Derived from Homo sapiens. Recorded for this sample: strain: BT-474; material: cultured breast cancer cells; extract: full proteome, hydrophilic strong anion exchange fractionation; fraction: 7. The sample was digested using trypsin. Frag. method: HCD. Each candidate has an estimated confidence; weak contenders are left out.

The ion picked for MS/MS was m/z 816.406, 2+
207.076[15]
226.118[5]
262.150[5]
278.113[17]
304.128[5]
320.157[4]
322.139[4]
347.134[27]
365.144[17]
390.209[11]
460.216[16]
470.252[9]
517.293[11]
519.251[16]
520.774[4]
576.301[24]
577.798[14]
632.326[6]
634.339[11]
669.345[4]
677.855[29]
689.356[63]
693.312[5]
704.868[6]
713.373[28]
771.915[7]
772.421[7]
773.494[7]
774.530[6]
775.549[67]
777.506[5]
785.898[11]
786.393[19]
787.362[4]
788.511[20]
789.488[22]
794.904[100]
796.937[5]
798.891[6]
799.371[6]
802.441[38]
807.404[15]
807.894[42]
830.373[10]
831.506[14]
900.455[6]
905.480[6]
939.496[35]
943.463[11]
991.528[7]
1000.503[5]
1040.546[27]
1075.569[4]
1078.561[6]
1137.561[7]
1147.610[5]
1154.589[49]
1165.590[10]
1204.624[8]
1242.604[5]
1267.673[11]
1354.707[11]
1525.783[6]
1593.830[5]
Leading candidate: [Carbamyl]-YASINTHLGIEQSR (high, 99%)
Modified residues: carbamylation on the N-terminus; Formula: C69H110N22O24; Measured neutral mass: 1630.797 Da
Ion assignments: 207.076 is b1, 262.150 is y2, 278.113 is b2, 347.134 is b3-H2O, 365.144 is b3, 390.209 is y3, 460.216 is b4-H2O, 470.252 is y8²⁺, 519.251 is y4, 520.774 is y9²⁺, 577.798 is y10²⁺, 634.339 is y11²⁺, 669.345 is y12-NH3²⁺, 677.855 is y12²⁺, 689.356 is y6, 693.312 is b6, 704.868 is y13-NH3²⁺, 713.373 is y13²⁺, 802.441 is y7, 807.404 is precursor-H2O²⁺, 807.894 is precursor-NH3²⁺, 830.373 is b7, 939.496 is y8, 943.463 is b8, 1040.546 is y9, 1137.561 is y10-NH3, 1154.589 is y10, 1242.604 is b11, 1267.673 is y11, 1354.707 is y12